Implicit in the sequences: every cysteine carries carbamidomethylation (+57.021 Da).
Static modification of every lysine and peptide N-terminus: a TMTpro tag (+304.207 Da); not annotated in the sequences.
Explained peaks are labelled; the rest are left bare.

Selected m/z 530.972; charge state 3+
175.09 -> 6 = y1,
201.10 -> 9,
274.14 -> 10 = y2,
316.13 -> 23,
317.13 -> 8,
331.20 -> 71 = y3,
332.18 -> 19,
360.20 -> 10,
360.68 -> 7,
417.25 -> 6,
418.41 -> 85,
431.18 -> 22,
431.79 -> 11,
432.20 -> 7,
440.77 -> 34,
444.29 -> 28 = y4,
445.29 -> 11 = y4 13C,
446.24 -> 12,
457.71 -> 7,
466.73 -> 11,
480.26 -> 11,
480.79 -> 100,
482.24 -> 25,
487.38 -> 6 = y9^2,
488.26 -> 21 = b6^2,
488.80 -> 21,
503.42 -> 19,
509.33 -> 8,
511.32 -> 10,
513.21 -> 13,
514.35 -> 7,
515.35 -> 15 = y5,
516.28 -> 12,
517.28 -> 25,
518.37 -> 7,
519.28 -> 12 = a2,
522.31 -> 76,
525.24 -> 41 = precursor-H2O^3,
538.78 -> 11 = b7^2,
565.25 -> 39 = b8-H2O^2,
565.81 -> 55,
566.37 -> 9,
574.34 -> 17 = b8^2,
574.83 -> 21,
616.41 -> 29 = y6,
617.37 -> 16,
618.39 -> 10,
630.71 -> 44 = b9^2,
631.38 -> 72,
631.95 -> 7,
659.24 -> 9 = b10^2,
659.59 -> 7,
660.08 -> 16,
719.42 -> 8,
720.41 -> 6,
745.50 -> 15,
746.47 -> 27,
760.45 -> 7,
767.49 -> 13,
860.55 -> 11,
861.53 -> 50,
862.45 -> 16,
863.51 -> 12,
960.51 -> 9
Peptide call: ELADELTALGVR (99%)
Theoretical neutral mass: 1589.8949 Da
Bond coverage: 7 of 11
Organism: Streptomyces formicae
Observed mass: 1589.894 Da

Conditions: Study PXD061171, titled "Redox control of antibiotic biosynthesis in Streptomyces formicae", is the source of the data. Organism: Streptomyces formicae. Recorded for this sample: material: whole-cell biomass; medium: SFM agar; time: 5 days growth. Protease used: trypsin. Fragmentation was carried out by CID, with Orbitrap Eclipse as the instrument. The fragment scans are low resolution (about ±0.5 m/z).